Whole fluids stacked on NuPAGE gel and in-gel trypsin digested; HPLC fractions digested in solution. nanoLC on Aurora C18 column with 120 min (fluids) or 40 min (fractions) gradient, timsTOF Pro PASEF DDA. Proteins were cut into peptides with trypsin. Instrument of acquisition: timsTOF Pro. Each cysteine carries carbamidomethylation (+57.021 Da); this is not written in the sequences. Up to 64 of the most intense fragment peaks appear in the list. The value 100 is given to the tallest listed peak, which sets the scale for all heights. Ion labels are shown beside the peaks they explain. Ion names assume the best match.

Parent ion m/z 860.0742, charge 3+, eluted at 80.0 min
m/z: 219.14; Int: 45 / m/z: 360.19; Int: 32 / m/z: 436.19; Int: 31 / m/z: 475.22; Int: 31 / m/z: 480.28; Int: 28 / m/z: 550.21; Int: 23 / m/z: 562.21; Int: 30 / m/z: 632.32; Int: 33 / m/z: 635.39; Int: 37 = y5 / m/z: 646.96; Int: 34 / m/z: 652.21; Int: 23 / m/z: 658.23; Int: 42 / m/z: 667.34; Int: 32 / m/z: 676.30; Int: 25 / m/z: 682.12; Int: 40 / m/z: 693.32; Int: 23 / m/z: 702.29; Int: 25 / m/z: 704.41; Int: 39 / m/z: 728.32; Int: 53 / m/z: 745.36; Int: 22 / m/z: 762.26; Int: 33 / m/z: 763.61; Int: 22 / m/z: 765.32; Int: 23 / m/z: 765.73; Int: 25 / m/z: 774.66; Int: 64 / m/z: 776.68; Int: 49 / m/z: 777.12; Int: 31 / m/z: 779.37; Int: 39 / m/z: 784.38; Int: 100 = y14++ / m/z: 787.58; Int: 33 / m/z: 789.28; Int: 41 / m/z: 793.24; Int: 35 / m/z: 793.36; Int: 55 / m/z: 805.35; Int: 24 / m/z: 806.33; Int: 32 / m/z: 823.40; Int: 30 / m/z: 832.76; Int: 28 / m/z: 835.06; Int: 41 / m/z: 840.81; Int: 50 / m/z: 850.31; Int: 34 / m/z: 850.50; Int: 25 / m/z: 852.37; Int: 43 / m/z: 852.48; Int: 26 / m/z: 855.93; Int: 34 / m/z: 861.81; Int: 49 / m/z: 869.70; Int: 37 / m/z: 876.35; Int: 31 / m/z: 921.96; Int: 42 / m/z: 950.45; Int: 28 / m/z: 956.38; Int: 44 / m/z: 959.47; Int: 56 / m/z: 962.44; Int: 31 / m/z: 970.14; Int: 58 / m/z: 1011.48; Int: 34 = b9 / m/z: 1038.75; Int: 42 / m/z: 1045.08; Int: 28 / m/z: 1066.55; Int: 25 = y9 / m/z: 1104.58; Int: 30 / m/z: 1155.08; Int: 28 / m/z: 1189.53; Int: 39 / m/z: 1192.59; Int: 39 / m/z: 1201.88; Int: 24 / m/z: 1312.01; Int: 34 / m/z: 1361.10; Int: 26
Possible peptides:
  FVSISDQYAPTDMGTDSQIFISR | 60%
  something else | 40%
Precursor neutral mass: 2577.201 Da